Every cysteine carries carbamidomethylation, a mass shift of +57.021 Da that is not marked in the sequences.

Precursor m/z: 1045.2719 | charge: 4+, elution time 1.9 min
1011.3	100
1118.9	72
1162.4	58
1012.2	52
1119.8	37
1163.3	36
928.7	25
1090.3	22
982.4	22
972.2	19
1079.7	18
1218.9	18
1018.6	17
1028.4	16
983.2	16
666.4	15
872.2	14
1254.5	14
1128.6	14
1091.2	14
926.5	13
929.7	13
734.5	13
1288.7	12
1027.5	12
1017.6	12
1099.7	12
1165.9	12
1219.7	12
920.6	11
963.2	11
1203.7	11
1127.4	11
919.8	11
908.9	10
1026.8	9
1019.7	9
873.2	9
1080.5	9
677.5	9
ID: [Acetyl]-LAVVSTANQDSPLM[Oxidation]GEAISGASGFPILGLDVWEHAYYLK - outside chance or [Acetyl]-LAVVSTANQDSP[Oxidation]LMGEAISGASGFPILGLDVWEHAYYLK - outside chance
Same sequence; the site is what is uncertain.
Precursor neutral mass: 4177.058 Da
Interpreted peaks for the first candidate: 1011.3 = y(17)²⁺, 1118.9 = y(20)²⁺, 1162.4 = y(21)²⁺, 1090.3 = y(19)²⁺, 972.2 = b(19)²⁺, 1079.7 = b(22)²⁺, 1218.9 = y(22)²⁺, 666.4 = b(7)-H2O, 1254.5 = y(23)²⁺, 1128.6 = b(11), 926.5 = b(9), 963.2 = b(19)-H2O²⁺

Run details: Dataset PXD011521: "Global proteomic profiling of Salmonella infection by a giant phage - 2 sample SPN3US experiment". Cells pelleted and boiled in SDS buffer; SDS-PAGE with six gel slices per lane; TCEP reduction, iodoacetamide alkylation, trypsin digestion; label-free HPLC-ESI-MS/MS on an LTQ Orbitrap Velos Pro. The proteins had been digested by trypsin. Tandem mass spectra were obtained on LTQ Orbitrap Velos. Fragment m/z values are accurate only to about 0.5.